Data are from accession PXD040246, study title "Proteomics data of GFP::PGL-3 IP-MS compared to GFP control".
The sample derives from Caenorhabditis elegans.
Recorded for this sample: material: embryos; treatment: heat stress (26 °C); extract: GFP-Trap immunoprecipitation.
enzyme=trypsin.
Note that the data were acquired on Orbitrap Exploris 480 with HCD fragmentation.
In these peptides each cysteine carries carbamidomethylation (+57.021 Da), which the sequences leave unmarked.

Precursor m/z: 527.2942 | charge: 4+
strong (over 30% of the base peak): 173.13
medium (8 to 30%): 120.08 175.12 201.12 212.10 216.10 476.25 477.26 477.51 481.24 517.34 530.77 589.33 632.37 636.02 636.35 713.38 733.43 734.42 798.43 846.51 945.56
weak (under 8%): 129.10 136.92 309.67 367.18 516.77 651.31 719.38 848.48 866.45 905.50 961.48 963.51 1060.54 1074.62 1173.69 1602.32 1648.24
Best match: TVPNVGLHDVEVITDTLKR
Confidence: 0.99
Runners-up: none close
Chemical formula: C92H156N26O30
Calculated monoisotopic mass: 2105.1481 Da
Mass error: -0.2 ppm
Explained intensity: 68%
Protein: Rac GTPase-activating protein 1 (cyk-4, Q9XUS9)
Protein positions: 478-496
Organism: Caenorhabditis elegans
Precursor neutral mass: 2105.148 Da
Residues whose order the peaks leave open: T1-V2, P3-V5, G6-L7, H8-D9, T16-K18
Marked peaks:
175.12	y_1
517.34	y_4
632.37	y_5
733.43	y_6
846.51	y_7
945.56	y_8
1074.62	y_9
1173.69	y_10
713.38	y_12^2
798.43	y_14^2
636.02	y_17^3
477.26	y_17^4
201.12	b_2
516.77	b_10^2
636.35	y_11-NH3^2
173.13	a_2
212.10	PN internal
477.51	y_17^4+i